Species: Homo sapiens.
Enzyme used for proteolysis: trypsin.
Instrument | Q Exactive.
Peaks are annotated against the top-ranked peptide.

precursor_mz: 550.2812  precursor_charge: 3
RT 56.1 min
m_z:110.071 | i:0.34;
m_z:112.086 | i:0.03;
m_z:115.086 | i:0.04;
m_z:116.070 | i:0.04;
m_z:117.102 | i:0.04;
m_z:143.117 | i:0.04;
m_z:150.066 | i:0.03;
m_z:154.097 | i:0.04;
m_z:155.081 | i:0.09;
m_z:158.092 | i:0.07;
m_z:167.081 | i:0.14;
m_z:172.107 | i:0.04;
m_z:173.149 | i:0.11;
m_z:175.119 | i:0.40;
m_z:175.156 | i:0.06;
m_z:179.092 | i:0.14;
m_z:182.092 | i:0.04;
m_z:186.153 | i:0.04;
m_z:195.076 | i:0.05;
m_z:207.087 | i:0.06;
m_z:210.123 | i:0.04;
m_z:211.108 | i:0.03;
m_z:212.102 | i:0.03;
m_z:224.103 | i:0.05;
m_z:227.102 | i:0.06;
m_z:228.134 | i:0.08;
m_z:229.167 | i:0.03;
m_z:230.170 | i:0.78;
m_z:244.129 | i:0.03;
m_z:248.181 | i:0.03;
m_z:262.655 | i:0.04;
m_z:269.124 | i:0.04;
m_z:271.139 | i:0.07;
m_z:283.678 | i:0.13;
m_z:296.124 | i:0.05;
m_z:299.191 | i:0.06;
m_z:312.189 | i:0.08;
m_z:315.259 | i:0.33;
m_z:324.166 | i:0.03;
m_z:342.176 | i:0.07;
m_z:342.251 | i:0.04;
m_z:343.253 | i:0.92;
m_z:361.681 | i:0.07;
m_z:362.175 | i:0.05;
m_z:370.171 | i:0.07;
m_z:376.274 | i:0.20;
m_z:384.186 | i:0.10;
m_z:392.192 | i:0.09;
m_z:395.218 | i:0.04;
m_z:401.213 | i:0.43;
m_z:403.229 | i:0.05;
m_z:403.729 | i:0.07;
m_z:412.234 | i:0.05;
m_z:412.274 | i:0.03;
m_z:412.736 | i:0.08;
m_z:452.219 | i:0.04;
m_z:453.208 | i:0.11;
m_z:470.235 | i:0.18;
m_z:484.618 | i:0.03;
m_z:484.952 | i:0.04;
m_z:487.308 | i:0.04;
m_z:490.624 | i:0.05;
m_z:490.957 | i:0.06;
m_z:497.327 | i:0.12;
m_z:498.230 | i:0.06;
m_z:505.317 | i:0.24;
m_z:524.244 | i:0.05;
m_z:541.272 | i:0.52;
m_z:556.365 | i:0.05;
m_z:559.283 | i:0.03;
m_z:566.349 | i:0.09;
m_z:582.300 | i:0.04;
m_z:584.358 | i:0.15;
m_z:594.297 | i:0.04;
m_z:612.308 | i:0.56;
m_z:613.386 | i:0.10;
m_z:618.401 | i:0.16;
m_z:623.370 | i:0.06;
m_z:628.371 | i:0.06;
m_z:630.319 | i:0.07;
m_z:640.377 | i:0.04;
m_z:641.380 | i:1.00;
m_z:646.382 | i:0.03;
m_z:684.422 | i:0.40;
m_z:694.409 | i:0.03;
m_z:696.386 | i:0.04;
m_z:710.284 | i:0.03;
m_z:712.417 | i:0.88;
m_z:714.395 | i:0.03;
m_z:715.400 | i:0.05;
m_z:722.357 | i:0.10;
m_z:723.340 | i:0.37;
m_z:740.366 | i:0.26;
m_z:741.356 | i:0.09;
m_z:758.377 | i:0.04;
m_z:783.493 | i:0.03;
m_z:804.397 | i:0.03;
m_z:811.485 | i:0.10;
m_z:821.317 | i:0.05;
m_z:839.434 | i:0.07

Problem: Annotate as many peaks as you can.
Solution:
  175.119 y1 +R
  401.213 y3 +PE
  710.284 y6 +AAS(+79.97)
  343.253 b1 +(+229.16)-L
  497.327 b3 +PG
  584.358 b4 +S
  641.380 b5 +G
  712.417 b6 +A
  811.485 b7 +V
  158.092 y1-NH3
  384.186 y3-NH3
  470.235 y4-H3PO4
  541.272 y5-H3PO4
  271.139 y5-H3PO4^2+
  612.308 y6-H3PO4
  740.366 y7-H3PO4
  821.317 y7-NH3
  839.434 y8-H3PO4
  566.349 b4-H2O
  623.370 b5-H2O
  694.409 b6-H2O
  315.259 a1
  556.365 a4
  613.386 a5
  684.422 a6
  783.493 a7
  155.081 int. PG
  227.102 int. PE
  228.134 int. VQ
  370.171 int. PGSGA
  112.086 R-NH3 immonium
  230.170 cleaved tag

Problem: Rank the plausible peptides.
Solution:
#1 (+229.16)-LPGSGAVQAAS(+79.97)PER (0.99)

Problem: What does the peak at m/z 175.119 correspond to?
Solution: The peak at m/z 175.119 comes from y1, that is, the last residue (R), charge 1+.

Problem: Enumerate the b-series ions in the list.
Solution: b1, b3, b4, b5, b6 and b7.

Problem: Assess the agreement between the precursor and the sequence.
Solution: Compared with the calculated m/z (550.2801), the error amounts to +2.0 ppm.